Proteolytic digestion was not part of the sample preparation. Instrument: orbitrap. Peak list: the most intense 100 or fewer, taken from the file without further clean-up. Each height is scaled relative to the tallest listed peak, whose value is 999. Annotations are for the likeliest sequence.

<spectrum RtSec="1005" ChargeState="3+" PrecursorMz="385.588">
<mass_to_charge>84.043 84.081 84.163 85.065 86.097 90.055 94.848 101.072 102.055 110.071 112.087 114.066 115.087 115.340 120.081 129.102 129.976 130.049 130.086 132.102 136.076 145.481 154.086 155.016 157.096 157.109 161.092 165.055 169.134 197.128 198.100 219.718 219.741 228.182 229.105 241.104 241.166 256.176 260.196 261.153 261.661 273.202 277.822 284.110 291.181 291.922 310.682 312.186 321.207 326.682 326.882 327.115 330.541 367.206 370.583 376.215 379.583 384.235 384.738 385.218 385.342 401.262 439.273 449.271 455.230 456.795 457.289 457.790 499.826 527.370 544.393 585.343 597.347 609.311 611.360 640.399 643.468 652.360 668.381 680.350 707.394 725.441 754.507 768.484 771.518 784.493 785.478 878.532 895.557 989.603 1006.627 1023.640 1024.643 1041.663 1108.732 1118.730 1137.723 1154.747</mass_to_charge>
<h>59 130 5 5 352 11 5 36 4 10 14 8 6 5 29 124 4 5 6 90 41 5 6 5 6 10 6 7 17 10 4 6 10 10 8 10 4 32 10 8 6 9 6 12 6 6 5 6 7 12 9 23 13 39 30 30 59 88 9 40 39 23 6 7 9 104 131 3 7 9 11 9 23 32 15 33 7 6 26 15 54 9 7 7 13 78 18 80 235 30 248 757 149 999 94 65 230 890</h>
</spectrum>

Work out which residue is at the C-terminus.
L/I (leucine or isoleucine).

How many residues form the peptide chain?
Number of residues: 9.

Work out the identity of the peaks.
84.043 [immonium Q-NH3] | 84.081 [immonium K-NH3] | 86.097 [immonium L/I] | 101.072 [immonium Q] | 112.087 [immonium R-NH3] | 132.102 [y1] | 228.182 [a2] | 256.176 [b2] | 260.196 [y2] | 367.206 [b3-NH3] | 379.583 [parent-H2O+++] | 384.235 [int(QVR)] | 439.273 [b7-H2O++] | 499.826 [y8++] | 527.370 [y4-NH3] | 544.393 [y4] | 611.360 [b5] | 643.468 [y5] | 771.518 [y6] | 878.532 [b7-NH3] | 895.557 [b7] | 1006.627 [b8-NH3] | 1023.640 [b8] | 1024.643 [b8 13C] | 1154.747 [parent]

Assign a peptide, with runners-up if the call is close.
RVQQVRKKL (99%)